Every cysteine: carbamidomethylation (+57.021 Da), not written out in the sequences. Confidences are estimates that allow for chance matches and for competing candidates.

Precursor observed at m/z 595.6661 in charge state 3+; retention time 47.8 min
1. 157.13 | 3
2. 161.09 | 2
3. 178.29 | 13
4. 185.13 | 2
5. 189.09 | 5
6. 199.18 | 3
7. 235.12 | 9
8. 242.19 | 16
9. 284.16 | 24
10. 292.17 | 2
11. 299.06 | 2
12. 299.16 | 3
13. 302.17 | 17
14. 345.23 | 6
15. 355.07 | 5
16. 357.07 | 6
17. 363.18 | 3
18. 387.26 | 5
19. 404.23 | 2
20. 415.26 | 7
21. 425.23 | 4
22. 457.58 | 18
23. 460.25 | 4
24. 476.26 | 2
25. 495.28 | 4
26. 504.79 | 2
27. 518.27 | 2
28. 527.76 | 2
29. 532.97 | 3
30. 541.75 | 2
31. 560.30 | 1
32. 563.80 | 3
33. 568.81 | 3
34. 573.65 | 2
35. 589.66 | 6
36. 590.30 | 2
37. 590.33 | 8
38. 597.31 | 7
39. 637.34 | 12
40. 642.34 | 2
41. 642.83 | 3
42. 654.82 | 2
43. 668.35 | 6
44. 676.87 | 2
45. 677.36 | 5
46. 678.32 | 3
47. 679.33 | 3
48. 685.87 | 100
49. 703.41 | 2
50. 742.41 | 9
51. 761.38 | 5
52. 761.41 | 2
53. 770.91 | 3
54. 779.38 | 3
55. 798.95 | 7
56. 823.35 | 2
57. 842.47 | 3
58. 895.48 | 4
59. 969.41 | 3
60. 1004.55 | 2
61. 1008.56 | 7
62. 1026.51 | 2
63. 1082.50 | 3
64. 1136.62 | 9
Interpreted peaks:
| m/z | ion |
|---|---|
| 345.23 | y3 +VGR(+14.02) |
| 460.25 | y4 +D |
| 597.31 | y5 +H |
| 299.16 | y5++ |
| 668.35 | y6 +A |
| 895.48 | y8 +NI |
| 1008.56 | y9 +L |
| 504.79 | y9++ |
| 1136.62 | y10 +Q |
| 568.81 | y10++ |
| 637.34 | y11++ +H |
| 685.87 | y12++ +P |
| 742.41 | y13++ +I |
| 495.28 | y13+++ |
| 798.95 | y14++ +L |
| 532.97 | y14+++ |
| 842.47 | y15++ +S |
| 189.09 | b2 +TS |
| 302.17 | b3 +L |
| 415.26 | b4 +I |
| 1004.55 | b9 |
| 560.30 | y10-NH3++ |
| 676.87 | y12-H2O++ |
| 677.36 | y12-NH3++ |
| 284.16 | b3-H2O |
| 761.41 | b14-H2O++ |
| 161.09 | a2 |
| 387.26 | a4 |
| 589.66 | parent-H2O+++ |
| 157.13 | internal-IA-CO |
| 185.13 | internal-IA |
| 235.12 | internal-PH |
| 363.18 | internal-PHQ |
| 476.26 | internal-IPHQ |
| 590.30 | internal-PHQLN |
Candidate: TSLIPHQLNIAHDVGR(+14.02)
Match confidence: likely
Runners-up: TSLIPHQLNIAHD(+14.02)VGR - long shot
These differ only in where the modification sits.
Source protein: RNA polymerase-associated protein RapA (rapA, P60241)
Protein's organism: Escherichia coli
Neutral mass: 1783.976 Da

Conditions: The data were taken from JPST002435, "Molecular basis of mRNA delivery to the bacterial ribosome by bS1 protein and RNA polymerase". The sample under study is from Escherichia coli. Experimental condition: fraction: peptide SEC fraction 9. Peptides were generated by digestion with trypsin. Mass spectrometer Orbitrap Fusion Lumos, fragmentation HCD.